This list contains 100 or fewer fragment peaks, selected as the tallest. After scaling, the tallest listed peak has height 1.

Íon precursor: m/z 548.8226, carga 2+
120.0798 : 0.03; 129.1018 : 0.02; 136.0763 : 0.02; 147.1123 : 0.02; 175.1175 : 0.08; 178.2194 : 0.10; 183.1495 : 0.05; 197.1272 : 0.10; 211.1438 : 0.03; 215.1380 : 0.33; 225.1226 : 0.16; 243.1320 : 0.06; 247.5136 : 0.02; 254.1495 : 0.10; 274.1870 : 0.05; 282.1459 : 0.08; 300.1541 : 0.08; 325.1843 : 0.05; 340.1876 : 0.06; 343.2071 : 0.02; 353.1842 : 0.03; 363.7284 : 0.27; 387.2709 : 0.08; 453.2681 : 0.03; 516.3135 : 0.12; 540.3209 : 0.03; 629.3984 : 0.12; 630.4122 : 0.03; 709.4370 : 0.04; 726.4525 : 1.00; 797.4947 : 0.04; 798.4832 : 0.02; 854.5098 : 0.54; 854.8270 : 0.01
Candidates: {"ELGAPLELVR": "99%"}
Mods: none; Share of listed intensity explained: 84%; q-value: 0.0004; Source protein: Uncharacterized protein (I4F81_008778, A0ACC3C852); Neutral mass: 1095.631 Da
Marked peaks: {"175.1175": "y1", "183.1495": "int PL-CO", "211.1438": "int PL", "215.1380": "a2", "225.1226": "b2-H2O", "243.1320": "b2", "274.1870": "y2", "282.1459": "b3-H2O", "300.1541": "b3", "340.1876": "int PLE", "353.1842": "b4-H2O", "363.7284": "y6++", "387.2709": "y3", "453.2681": "int PLEL", "516.3135": "y4", "629.3984": "y5", "726.4525": "y6", "797.4947": "y7", "854.5098": "y8"}

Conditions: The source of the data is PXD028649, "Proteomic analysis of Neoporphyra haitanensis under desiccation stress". Sample: Pyropia haitanensis. Sample conditions: material: thalli; treatment: desiccation to 5% relative water content. Protein digestion was performed with trypsin. Mass spectrometer: Orbitrap Fusion Lumos. Fragmentation method: HCD.